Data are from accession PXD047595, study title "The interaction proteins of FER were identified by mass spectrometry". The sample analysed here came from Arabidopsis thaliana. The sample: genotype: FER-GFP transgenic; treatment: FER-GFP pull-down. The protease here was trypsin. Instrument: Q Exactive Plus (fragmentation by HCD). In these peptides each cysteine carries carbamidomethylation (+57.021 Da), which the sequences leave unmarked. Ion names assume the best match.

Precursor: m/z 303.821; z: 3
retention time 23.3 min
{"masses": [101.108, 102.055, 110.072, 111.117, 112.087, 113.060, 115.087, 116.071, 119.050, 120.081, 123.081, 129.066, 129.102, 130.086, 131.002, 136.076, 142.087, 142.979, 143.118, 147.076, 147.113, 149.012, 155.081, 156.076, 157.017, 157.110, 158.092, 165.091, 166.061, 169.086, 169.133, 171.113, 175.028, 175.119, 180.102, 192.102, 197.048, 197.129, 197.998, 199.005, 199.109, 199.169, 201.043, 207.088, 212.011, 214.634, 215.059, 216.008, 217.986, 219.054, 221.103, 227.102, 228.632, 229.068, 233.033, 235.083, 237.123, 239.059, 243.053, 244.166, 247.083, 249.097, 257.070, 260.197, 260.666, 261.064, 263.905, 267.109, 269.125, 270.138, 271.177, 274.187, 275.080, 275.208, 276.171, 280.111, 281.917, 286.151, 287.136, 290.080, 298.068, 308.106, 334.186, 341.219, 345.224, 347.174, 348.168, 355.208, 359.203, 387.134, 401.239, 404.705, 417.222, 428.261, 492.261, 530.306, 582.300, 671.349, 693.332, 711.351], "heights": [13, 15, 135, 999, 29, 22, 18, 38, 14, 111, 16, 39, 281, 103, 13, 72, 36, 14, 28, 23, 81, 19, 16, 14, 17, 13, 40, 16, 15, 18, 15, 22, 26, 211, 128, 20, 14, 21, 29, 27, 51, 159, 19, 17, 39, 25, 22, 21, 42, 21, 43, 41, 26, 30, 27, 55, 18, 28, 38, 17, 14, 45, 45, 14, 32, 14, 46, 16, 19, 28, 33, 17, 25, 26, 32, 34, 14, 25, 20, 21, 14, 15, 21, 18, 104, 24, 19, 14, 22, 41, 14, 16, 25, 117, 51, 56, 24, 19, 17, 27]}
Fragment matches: y1 = 147.113, y2 = 275.208, y5 = 711.351, y6^2 = 404.705, y6^3 = 270.138, b2 = 199.109, y1-H2O = 129.102, y1-NH3 = 130.086, y5-H2O = 693.332, y5-H2O^2 = 347.174, a2 = 171.113, immonium K = 101.108, immonium E = 102.055, immonium F = 120.081
Possible sequences:
* TPECFKK, 75%